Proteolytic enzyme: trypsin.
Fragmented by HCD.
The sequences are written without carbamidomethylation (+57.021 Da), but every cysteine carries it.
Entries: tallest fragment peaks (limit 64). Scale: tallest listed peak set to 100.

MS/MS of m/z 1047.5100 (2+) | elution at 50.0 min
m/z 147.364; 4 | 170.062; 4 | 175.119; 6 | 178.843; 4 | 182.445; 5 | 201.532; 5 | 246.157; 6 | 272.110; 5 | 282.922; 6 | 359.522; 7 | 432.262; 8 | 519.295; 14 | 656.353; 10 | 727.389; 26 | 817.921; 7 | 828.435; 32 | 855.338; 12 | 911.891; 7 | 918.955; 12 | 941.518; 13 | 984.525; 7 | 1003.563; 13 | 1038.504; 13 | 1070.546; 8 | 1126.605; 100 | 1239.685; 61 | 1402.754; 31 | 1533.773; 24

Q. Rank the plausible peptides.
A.
1. WASDTMYLGQLTAHSSVAR, firm

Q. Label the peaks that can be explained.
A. 175.119 = y1 +R, 246.157 = y2 +A, 432.262 = y4 +SV, 519.295 = y5 +S, 656.353 = y6 +H, 727.389 = y7 +A, 828.435 = y8 +T, 941.518 = y9 +L, 1126.605 = y11 +GQ, 1239.685 = y12 +L, 1402.754 = y13 +Y, 1533.773 = y14 +M, 817.921 = y15++ +T, 918.955 = y17++ +SD, 855.338 = b7, 1038.504 = precursor-H2O++

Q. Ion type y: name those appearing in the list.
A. y1, y2, y4, y5, y6, y7, y8, y9, y11, y12, y13, y14, y15 and y17.